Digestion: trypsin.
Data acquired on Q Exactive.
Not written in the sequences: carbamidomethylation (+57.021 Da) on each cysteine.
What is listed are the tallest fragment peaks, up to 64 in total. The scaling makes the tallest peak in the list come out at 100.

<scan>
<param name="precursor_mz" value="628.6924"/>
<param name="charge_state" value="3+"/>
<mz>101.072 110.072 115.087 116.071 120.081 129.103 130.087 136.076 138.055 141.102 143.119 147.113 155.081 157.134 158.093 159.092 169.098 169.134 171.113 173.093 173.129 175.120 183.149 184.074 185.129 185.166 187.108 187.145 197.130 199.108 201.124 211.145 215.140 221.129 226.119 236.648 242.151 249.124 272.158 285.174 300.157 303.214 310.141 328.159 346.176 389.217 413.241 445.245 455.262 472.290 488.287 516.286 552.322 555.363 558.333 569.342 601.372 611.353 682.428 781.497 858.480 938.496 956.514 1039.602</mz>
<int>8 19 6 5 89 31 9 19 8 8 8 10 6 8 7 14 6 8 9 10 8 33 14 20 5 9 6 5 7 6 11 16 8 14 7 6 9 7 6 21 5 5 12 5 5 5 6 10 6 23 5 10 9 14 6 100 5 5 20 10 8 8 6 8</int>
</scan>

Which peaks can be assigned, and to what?
120.081 -> imm(F); 141.102 -> a2; 158.093 -> y1-NH3; 169.098 -> b2; 171.113 -> int PT-CO; 173.129 -> int LS-CO; 175.120 -> y1; 183.149 -> int LP-CO; 199.108 -> int PT; 201.124 -> int LS; 211.145 -> int LP; 221.129 -> int TF-CO; 236.648 -> y4^2; 242.151 -> a3; 249.124 -> int TF; 285.174 -> y5^2; 346.176 -> int PTF; 445.245 -> int PTFV; 455.262 -> y4-NH3; 472.290 -> y4; 488.287 -> a5; 516.286 -> b5; 552.322 -> y5-NH3; 558.333 -> int PTFVL; 569.342 -> y5; 611.353 -> b6-H2O; 682.428 -> y6; 781.497 -> y7; 938.496 -> b9-H2O; 956.514 -> b9

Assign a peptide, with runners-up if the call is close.
APTFVLPETFVIPPLSR, probability 99%

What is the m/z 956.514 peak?
You are looking at b9 at m/z 956.514, which corresponds to the first 9 residues (APTFVLPET), charge 1+.

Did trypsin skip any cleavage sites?
Zero missed sites.